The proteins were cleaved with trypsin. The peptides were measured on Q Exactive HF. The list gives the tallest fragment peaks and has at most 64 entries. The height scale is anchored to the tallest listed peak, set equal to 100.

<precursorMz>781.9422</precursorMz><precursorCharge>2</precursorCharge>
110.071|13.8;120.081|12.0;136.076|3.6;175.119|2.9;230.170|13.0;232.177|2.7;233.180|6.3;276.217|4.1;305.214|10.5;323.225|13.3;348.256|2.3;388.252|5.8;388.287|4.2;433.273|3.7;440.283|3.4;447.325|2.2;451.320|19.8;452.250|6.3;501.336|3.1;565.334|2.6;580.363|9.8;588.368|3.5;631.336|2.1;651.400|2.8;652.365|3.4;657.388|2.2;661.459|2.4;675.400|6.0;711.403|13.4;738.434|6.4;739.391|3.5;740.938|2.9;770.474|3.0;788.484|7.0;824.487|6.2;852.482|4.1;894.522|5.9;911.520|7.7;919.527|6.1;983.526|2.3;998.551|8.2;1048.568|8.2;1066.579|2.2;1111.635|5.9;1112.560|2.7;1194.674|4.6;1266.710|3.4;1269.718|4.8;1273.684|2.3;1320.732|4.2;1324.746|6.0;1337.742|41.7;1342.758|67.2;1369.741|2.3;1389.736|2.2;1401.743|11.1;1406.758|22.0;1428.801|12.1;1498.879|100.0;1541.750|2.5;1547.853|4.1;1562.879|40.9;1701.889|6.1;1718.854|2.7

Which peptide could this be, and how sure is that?
(tmtpro)-M(ox)LSSIMEK(tmtpro)
Estimated confidence: firm, 99%

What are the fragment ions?
| m/z | ion |
|---|---|
| 305.214 | whole tag |
| 451.320 | y1 |
| 452.250 | b1 |
| 501.336 | b2-CH4SO |
| 565.334 | b2 |
| 580.363 | y2 |
| 588.368 | b3-CH4SO |
| 652.365 | b3 |
| 675.400 | b4-CH4SO |
| 711.403 | y3 |
| 739.391 | b4 |
| 788.484 | b5-CH4SO |
| 824.487 | y4 |
| 852.482 | b5 |
| 911.520 | y5 |
| 919.527 | b6-CH4SO |
| 983.526 | b6 |
| 998.551 | y6 |
| 1048.568 | b7-CH4SO |
| 1111.635 | y7 |
| 1112.560 | b7 |
| 1562.879 | precursor |

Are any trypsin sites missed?
Missed cleavages: none.